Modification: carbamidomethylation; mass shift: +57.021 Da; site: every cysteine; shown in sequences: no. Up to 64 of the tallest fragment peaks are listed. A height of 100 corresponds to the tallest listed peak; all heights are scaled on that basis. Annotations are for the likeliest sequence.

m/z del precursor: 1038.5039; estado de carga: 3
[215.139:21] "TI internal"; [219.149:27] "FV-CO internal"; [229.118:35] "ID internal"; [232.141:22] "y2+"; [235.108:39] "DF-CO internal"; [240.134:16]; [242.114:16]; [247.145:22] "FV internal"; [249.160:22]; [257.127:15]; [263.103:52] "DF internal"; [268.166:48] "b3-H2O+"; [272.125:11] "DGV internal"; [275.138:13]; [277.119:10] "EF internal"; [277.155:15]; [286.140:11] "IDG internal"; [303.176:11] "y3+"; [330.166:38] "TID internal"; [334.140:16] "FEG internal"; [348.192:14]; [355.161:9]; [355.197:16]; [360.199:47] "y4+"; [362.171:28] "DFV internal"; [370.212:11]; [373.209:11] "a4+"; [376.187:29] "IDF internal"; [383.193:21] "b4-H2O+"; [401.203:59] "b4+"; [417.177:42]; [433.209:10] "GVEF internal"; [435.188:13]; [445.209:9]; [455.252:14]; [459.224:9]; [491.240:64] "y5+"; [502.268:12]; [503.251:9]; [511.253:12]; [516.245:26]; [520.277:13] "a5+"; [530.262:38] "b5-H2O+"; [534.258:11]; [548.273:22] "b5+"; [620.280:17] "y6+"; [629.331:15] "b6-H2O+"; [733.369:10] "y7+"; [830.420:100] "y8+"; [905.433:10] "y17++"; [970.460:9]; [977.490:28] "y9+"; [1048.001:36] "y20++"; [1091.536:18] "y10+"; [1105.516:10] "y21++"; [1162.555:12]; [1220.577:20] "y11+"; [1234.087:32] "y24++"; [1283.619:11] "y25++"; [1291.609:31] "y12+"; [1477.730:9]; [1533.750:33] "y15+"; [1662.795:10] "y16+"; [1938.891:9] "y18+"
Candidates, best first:
- ATIDFVGSIDGVEFEGGKAENFPLEMGAGR [near certain, 99%]
Monoisotopic mass: 3112.4812 Da; Matched intensity: 77%; Cleavages seen: 20 of 29; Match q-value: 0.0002; Protein: Trigger factor (tig, A0A191W2Z4); Residues: 164-193; Observed mass: 3112.490 Da; Residues whose order the peaks leave open: A1-D4, G7-I9, G11-V12, G16-K18, G29-R30

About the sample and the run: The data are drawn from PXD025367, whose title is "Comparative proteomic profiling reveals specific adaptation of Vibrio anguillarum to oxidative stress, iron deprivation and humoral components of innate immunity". Sample species: Vibrio anguillarum. The study examines how the fish pathogen Vibrio anguillarum adapts its proteome to conditions mimicking vibriosis: growth phase, oxidative stress, iron limitation and exposure to salmon serum (complement). Cell pellets and secretomes were profiled by label-free proteomics. Proteolysis: trypsin. Recorded with HCD fragmentation (instrument: Q Exactive).